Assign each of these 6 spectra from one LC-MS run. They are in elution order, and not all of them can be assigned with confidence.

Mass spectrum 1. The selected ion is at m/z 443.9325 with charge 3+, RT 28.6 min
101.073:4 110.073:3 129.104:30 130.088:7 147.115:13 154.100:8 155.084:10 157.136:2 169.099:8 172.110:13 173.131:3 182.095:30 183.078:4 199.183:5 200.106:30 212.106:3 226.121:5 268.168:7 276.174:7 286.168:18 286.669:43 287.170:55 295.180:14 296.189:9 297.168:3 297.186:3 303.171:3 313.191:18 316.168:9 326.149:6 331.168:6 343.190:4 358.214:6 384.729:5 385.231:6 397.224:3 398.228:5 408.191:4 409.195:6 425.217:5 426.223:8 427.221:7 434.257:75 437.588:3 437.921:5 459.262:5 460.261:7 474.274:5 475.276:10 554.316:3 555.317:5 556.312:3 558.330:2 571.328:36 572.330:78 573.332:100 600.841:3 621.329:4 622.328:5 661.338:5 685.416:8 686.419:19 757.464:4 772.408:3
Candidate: not identified
Neutral mass: 1328.776 Da

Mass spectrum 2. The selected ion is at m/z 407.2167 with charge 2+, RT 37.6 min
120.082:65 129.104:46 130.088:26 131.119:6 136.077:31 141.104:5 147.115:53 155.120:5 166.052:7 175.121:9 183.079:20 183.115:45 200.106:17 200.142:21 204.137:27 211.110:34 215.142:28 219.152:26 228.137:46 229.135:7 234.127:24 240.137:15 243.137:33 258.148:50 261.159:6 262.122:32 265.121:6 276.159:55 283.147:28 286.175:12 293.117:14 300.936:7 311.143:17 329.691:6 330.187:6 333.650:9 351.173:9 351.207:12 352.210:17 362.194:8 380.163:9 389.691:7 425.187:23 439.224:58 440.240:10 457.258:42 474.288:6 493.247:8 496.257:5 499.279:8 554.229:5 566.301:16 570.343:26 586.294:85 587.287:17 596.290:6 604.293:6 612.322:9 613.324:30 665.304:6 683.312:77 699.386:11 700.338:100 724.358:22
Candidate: none found
Neutral mass: 812.419 Da

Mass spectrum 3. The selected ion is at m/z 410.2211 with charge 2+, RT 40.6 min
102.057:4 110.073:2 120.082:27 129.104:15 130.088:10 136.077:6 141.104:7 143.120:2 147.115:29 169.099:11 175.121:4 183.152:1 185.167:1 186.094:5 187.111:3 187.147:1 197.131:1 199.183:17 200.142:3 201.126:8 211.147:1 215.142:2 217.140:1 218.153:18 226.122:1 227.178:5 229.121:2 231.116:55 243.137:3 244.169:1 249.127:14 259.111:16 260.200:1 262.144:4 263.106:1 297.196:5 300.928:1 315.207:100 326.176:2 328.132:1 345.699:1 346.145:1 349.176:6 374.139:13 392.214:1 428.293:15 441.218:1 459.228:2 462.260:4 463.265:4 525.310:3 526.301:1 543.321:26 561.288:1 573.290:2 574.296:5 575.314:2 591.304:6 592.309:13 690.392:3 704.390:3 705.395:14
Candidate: EFDLPAK
Est. probability: 99%
Mods: none
Calculated monoisotopic mass: 818.4174 Da
Neutral mass: 818.428 Da
Peak assignments:
102.057 4 a1+
110.073 2 none
120.082 27 immonium F
129.104 15 y1-H2O+
130.088 10 y1-NH3+
136.077 6 none
141.104 7 int. PA-CO
143.120 2 none
147.115 29 y1+
169.099 11 int. PA
175.121 4 none
183.152 1 int. LP-CO
185.167 1 none
186.094 5 none
187.111 3 none
187.147 1 none
197.131 1 none
199.183 17 none
200.142 3 y2-H2O+
201.126 8 y2-NH3+
211.147 1 int. LP
215.142 2 none
217.140 1 none
218.153 18 y2+
226.122 1 none
227.178 5 none
229.121 2 int. DL
231.116 55 none
243.137 3 none
244.169 1 none
249.127 14 a2+
259.111 16 b2-H2O+
260.200 1 none
262.144 4 none
263.106 1 int. FD
297.196 5 y3-H2O+
300.928 1 none
315.207 100 y3+
326.176 2 int. DLP
328.132 1 none
345.699 1 y6++
346.145 1 none
349.176 6 none
374.139 13 b3-H2O+
392.214 1 none
428.293 15 y4+
441.218 1 none
459.228 2 none
462.260 4 none
463.265 4 none
525.310 3 y5-H2O+
526.301 1 none
543.321 26 y5+
561.288 1 none
573.290 2 none
574.296 5 none
575.314 2 none
591.304 6 none
592.309 13 none
690.392 3 y6+
704.390 3 none
705.395 14 none
Probable co-eluting peptide: ILELSDK/2 at m/z 409.24, with b2+ 227.178, y2+ 262.144, y3+ 349.176, y4+ 462.260, y5+ 591.304, y6+ 704.390

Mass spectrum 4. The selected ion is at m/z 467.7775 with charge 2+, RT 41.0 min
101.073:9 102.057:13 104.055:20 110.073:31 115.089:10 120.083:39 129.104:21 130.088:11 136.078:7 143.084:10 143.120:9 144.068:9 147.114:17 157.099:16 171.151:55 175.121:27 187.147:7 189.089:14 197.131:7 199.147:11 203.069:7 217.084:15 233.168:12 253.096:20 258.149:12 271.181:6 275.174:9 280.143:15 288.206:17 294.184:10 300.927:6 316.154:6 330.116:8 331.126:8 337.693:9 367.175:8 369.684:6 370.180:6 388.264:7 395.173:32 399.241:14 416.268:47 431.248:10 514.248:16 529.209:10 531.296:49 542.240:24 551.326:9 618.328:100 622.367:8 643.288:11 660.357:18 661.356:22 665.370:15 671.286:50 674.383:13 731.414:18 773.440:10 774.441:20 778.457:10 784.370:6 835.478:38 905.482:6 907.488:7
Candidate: VGLNYLQK
Est. probability: 95%
Mods: none
Calculated monoisotopic mass: 933.5284 Da
Neutral mass: 933.540 Da
Peak assignments:
101.073 9 immonium Q
102.057 13 none
104.055 20 none
110.073 31 none
115.089 10 none
120.083 39 none
129.104 21 a2+
130.088 11 y1-NH3+
136.078 7 immonium Y
143.084 10 none
143.120 9 none
144.068 9 none
147.114 17 y1+
157.099 16 b2+
171.151 55 none
175.121 27 none
187.147 7 none
189.089 14 none
197.131 7 none
199.147 11 none
203.069 7 none
217.084 15 none
233.168 12 none
253.096 20 none
258.149 12 y2-NH3+
271.181 6 none
275.174 9 y2+
280.143 15 none
288.206 17 none
294.184 10 none
300.927 6 none
316.154 6 none
330.116 8 none
331.126 8 none
337.693 9 none
367.175 8 none
369.684 6 none
370.180 6 none
388.264 7 y3+
395.173 32 none
399.241 14 none
416.268 47 none
431.248 10 none
514.248 16 none
529.209 10 none
531.296 49 none
542.240 24 none
551.326 9 y4+
618.328 100 none
622.367 8 none
643.288 11 none
660.357 18 none
661.356 22 none
665.370 15 y5+
671.286 50 none
674.383 13 none
731.414 18 none
773.440 10 none
774.441 20 none
778.457 10 y6+
784.370 6 none
835.478 38 y7+
905.482 6 none
907.488 7 none

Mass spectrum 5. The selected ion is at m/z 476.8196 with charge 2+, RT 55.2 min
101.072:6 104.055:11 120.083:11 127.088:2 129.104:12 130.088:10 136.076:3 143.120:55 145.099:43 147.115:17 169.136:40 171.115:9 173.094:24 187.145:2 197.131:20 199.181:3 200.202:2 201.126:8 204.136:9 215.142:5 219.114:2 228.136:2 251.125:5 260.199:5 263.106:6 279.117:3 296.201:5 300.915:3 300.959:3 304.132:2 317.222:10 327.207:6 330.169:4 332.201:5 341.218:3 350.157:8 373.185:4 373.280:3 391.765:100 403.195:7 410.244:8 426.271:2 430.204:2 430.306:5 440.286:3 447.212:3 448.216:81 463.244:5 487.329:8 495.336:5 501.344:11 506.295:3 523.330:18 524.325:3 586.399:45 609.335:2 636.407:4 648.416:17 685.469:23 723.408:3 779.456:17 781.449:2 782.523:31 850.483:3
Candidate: GIPVVNLLK
Est. probability: 98%
Mods: none
Calculated monoisotopic mass: 951.6117 Da
Neutral mass: 951.625 Da
Peak assignments:
101.072 6 none
104.055 11 none
120.083 11 none
127.088 2 none
129.104 12 y1-H2O+
130.088 10 y1-NH3+
136.076 3 none
143.120 55 a2+
145.099 43 none
147.115 17 y1+
169.136 40 none
171.115 9 b2+
173.094 24 none
187.145 2 none
197.131 20 none
199.181 3 none
200.202 2 none
201.126 8 none
204.136 9 none
215.142 5 none
219.114 2 none
228.136 2 none
251.125 5 none
260.199 5 y2+
263.106 6 none
279.117 3 none
296.201 5 int. PVV
300.915 3 none
300.959 3 none
304.132 2 none
317.222 10 none
327.207 6 int. VNL
330.169 4 none
332.201 5 none
341.218 3 none
350.157 8 none
373.185 4 none
373.280 3 none
391.765 100 y7++
403.195 7 none
410.244 8 int. PVVN
426.271 2 none
430.204 2 none
430.306 5 none
440.286 3 none
447.212 3 none
448.216 81 none
463.244 5 none
487.329 8 y4+
495.336 5 none
501.344 11 none
506.295 3 none
523.330 18 int. PVVNL
524.325 3 none
586.399 45 y5+
609.335 2 none
636.407 4 none
648.416 17 none
685.469 23 y6+
723.408 3 none
779.456 17 none
781.449 2 none
782.523 31 y7+
850.483 3 none

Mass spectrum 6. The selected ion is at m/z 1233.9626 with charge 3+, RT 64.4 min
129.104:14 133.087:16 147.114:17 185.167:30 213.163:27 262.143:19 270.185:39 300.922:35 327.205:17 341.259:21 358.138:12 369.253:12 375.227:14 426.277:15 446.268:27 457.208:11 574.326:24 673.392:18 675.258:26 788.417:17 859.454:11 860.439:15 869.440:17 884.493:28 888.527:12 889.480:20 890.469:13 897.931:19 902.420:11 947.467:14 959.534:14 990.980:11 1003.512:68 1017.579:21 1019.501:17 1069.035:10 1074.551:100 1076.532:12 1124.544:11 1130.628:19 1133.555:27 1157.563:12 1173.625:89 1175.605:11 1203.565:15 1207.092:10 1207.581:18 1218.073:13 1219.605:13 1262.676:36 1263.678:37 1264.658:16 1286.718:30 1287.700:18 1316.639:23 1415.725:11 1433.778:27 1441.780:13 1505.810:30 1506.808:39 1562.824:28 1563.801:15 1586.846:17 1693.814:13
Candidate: no confident match
Neutral mass: 3698.866 Da

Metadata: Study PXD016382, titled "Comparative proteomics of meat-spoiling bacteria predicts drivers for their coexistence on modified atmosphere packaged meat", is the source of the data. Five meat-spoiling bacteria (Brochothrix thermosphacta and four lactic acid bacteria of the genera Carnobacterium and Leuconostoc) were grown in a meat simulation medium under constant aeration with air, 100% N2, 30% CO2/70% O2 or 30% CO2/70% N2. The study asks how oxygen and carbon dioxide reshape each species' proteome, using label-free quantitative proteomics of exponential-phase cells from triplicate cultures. Sample details: material: bacterial cells; medium: meat simulation medium; time: exponential growth phase. The protein sample was treated with trypsin for digestion. Measured on Q Exactive HF-X (HCD).